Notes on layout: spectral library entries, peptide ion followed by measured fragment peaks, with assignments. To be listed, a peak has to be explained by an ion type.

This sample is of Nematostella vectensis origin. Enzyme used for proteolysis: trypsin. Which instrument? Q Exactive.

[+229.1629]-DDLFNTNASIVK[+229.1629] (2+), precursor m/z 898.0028
230.169; 83 cleaved tag
345.196; 28 b1+
376.275; 76 y1+
460.223; 100 b2+
475.343; 45 y2+
545.312; 7 a3+
573.306; 38 b3+
588.426; 16 y3+
675.458; 26 y4+
692.379; 13 a4+
720.374; 32 b4+
746.495; 17 y5+
834.416; 28 b5+
860.537; 18 y6+
888.995; 20 precursor-H2O++
935.464; 13 b6+
961.585; 17 y7+
1049.507; 18 b7+
1075.627; 19 y8+
1120.544; 19 b8+
1189.564; 14 b9-H2O+
1207.576; 21 b9+
1222.695; 16 y9+
1302.649; 9 b10-H2O+
1320.660; 10 b10+
1335.779; 12 y10+
1419.727; 12 b11+
Estimated confidence: 99%

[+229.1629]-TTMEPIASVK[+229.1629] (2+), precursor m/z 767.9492
230.169; 100 cleaved tag
303.222; 11 a1+
331.216; 23 b1+
369.209; 6 PIAS internal
376.274; 53 y1+
432.264; 22 b2+
475.343; 14 y2+
535.310; 7 a3+
562.374; 24 y3+
563.304; 23 b3+
633.411; 27 y4+
664.352; 20 a4+
692.346; 69 b4+
758.942; 18 precursor-H2O++
789.397; 10 b5+
843.547; 68 y6+
874.489; 7 a6+
902.482; 14 b6+
972.589; 10 y7+
973.517; 11 b7+
1060.550; 11 b8+
1103.627; 7 y8+
1159.620; 7 b9+
1204.676; 11 y9+
Estimated confidence: 99%